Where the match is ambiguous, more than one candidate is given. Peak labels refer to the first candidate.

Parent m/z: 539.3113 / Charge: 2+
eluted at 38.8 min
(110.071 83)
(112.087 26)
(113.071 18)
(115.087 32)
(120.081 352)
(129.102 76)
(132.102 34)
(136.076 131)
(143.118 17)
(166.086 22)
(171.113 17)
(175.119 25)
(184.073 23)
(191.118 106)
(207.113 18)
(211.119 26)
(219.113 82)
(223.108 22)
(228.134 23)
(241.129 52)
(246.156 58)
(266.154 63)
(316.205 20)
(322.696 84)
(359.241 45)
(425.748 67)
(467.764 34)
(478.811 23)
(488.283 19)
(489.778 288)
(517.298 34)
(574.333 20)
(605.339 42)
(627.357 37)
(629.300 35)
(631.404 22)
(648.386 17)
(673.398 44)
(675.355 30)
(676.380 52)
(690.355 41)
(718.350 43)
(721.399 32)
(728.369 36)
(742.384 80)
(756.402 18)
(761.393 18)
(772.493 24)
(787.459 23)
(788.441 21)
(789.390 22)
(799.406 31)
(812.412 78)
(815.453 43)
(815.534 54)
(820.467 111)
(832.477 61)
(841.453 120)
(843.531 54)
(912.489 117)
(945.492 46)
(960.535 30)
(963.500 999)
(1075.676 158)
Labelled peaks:
y6: 673.398
y7: 820.467
b5: 605.339
b6: 676.380
b7: 832.477
b8: 960.535
y2-H2O: 228.134
b2-NH3: 241.129
b7-NH3: 815.453
a6: 648.386
imm R-NH3: 112.087
imm F: 120.081
Potential peptides:
1. TRFSLARQV, 99%
PTMs: none; Precursor mass error: -1.0 ppm; Share of listed intensity explained: 19%; Protein: Transferrin receptor protein 1 (TFRC, P02786); Stretches of unproven order: T1-R2, S4-L5

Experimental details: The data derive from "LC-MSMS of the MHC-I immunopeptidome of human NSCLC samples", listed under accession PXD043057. The biological source of the sample is Homo sapiens. Sample conditions: material: lung tumor tissue; clinical group: non-small cell lung carcinoma; extract: MHC class I immunoprecipitation (W6/32), eluted peptides. Enzyme: none (no digestion step). Spectra from orbitrap.